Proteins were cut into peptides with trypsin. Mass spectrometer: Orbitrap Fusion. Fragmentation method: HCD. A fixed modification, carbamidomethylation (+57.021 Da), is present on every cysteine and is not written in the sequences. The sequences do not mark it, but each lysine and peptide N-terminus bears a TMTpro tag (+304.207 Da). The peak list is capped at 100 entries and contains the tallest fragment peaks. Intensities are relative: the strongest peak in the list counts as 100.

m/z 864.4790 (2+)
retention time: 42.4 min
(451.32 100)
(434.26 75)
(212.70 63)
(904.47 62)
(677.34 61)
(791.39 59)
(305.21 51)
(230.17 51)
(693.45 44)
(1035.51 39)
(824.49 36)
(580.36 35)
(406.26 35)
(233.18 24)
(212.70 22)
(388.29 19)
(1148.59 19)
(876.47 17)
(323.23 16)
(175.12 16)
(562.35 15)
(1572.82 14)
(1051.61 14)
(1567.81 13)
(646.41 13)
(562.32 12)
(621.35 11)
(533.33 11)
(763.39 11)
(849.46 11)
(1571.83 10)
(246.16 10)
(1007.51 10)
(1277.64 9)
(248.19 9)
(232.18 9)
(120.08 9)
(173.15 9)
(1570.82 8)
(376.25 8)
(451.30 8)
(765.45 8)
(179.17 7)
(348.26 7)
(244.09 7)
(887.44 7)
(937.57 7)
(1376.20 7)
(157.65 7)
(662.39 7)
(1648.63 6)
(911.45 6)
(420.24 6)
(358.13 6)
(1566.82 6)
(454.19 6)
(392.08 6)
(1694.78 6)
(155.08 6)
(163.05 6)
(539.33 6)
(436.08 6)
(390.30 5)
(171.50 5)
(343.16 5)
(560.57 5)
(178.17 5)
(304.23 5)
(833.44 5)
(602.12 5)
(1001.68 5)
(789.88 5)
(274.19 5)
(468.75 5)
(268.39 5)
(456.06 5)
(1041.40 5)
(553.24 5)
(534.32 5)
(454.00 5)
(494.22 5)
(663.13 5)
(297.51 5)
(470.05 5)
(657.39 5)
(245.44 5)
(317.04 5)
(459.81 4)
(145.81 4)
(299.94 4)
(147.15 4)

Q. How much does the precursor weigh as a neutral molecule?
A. In daltons, 1726.943, from (m/z − 1.00728) × 2.

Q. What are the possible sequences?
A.
1) EQDNLMLEK (secure)

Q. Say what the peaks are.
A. 244.09 internal-QD, 305.21 tag ion, 343.16 internal-DNL, 358.13 internal-QDN, 406.26 a(1), 434.26 b(1), 451.32 y(1), 534.32 a(2), 562.32 b(2), 562.35 y(2)-H2O, 580.36 y(2), 677.34 b(3), 693.45 y(3), 763.39 a(4), 791.39 b(4), 824.49 y(4), 876.47 a(5), 887.44 b(5)-NH3, 904.47 b(5), 937.57 y(5), 1007.51 a(6), 1035.51 b(6), 1051.61 y(6), 1148.59 b(7), 1277.64 b(8)

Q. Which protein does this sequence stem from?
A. Zinc finger, SWIM-type containing 8 (Zswim8, A0A8I6B124), residues 1388 to 1396.

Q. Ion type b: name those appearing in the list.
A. b1, b2, b3, b4, b5, b6, b7 and b8.

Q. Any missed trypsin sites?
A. No missed sites.